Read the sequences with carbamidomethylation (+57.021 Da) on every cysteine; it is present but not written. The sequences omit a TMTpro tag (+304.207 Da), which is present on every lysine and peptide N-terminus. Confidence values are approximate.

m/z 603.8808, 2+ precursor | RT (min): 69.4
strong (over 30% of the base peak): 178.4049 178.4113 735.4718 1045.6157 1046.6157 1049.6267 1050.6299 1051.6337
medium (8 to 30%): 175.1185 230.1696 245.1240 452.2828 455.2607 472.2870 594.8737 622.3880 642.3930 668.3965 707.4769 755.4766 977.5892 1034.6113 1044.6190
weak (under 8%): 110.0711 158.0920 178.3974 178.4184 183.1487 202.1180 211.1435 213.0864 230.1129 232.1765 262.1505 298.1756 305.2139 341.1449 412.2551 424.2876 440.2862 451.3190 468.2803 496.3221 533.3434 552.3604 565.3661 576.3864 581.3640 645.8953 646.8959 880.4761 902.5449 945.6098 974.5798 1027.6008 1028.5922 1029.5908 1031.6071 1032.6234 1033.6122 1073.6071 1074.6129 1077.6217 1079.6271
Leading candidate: FIGLPLSR - firm
Calculated monoisotopic mass: 1205.7457 Da | Backbone bonds with an ion: 6 of 7 | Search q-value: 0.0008 | Neutral mass: 1205.747 Da | Residues whose order the peaks leave open: P5-L6
Peaks accounted for: 158.0920: y1-NH3; 175.1185: y1; 245.1240: y2-NH3; 262.1505: y2; 298.1756: int. PLS; 305.2139: whole tag; 424.2876: a1; 452.2828: b1; 455.2607: y4-NH3; 472.2870: y4; 565.3661: b2; 594.8737: p-H2O++; 622.3880: b3; 642.3930: y6; 707.4769: a4; 735.4718: b4; 755.4766: y7; 945.6098: b6

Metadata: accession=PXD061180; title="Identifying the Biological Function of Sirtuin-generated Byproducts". Sample source (organism): Homo sapiens. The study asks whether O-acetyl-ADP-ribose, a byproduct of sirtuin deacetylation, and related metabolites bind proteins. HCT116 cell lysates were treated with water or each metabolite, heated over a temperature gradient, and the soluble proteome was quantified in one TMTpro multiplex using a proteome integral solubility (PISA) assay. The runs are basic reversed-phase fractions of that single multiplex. The sample: strain: HCT116; material: cell lysate; extract: soluble fraction after 48-58 °C heat gradient; multiplexed treatments: water control, O-acetyl-ADP-ribose, ADP-ribose, nicotinamide, NAD, AMP (1 mM each). Proteins were proteolysed with trypsin. Peptides were fragmented with HCD and the spectra were recorded on Orbitrap Fusion Lumos.